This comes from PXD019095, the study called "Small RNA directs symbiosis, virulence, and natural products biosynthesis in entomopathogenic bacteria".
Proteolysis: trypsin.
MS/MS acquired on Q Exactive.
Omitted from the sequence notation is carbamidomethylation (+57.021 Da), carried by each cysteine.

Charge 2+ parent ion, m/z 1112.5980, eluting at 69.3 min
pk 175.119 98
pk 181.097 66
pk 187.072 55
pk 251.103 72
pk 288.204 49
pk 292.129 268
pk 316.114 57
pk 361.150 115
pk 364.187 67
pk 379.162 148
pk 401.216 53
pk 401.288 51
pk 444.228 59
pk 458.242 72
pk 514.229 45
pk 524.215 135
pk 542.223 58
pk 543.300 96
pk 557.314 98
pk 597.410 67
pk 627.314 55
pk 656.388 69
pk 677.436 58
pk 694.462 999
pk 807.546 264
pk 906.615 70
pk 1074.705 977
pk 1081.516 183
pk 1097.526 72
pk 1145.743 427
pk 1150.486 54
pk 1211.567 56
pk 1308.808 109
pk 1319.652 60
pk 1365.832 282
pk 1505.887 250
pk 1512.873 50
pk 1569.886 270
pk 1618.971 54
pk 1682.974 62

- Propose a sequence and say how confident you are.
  {"YQSYIGM[+15.9949]GYAPAVLPPVILR": "firm, 99%"}

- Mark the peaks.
  175.119 y1
288.204 y2
401.288 y3
597.410 y5
694.462 y6
807.546 y7
906.615 y8
1074.705 y10
1145.743 y11
1308.808 y12
1365.832 y13
1512.873 y14
1569.886 y15
1682.974 y16
292.129 b2
379.162 b3
542.223 b4
1150.486 b10
677.436 y6-NH3
1505.887 y15-CH4SO
1618.971 y16-CH4SO
361.150 b3-H2O
524.215 b4-H2O
514.229 a4
251.103 int(SY)
364.187 int(SYI)

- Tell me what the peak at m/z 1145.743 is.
  The peak at m/z 1145.743 is assigned to y11, which represents the last 11 residues (APAVLPPVILR), charge 1+.

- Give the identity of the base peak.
  m/z 694.462 is y6: the last 6 residues (PPVILR), charge 1+.

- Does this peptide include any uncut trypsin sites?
  It has none.

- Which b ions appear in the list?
  b2, b3, b4 and b10.